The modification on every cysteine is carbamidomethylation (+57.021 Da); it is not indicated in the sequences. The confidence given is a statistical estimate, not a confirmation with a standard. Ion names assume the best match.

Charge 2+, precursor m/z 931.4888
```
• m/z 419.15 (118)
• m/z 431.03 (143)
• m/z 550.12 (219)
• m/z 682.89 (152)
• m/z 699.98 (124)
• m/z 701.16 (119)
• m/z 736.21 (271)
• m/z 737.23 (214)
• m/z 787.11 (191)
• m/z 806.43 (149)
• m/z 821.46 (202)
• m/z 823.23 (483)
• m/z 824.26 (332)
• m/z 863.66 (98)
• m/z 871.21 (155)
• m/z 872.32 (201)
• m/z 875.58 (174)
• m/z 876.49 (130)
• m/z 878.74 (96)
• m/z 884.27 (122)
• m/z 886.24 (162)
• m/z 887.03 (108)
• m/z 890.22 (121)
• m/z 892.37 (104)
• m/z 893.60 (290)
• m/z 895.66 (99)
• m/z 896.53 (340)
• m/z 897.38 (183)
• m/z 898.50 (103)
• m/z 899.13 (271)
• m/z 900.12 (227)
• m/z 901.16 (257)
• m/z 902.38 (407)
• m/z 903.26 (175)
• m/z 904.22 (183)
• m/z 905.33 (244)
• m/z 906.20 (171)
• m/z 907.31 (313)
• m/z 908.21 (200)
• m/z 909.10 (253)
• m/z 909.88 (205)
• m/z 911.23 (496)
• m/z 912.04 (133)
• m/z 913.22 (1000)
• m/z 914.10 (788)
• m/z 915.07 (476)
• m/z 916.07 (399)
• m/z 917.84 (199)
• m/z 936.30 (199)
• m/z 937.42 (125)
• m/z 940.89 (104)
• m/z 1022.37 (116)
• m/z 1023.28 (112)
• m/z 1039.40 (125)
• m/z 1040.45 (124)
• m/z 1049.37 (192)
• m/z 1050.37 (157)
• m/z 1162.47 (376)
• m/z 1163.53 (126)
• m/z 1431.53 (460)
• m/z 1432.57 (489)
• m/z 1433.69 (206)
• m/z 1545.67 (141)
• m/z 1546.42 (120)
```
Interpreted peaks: 419.15 -> y3 | 550.12 -> y4 | 736.21 -> y6 | 823.23 -> y7 | 936.30 -> y8 | 1049.37 -> y9 | 1162.47 -> y10 | 1431.53 -> y13 | 1545.67 -> y14 | 431.03 -> b4 | 1039.40 -> b10 | 1022.37 -> b10-NH3 | 824.26 -> y7 M+1 | 937.42 -> y8 M+1 | 1050.37 -> y9 M+1 | 1163.53 -> y10 M+1 | 1432.57 -> y13 M+1
Likeliest peptide: NMANPTALLLSSVMMLR
Estimated probability: 0.99
Mods: none
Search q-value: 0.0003
Observed mass: 1860.963 Da
Order taken from the database: N1-A3, P5-A7, S12-V13, M15-R17

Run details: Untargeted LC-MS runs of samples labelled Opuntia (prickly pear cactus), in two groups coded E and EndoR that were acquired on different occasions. Digestion of the proteins employed trypsin. The fragments were produced by CID. MS2 resolution: low (0.5 m/z tolerance).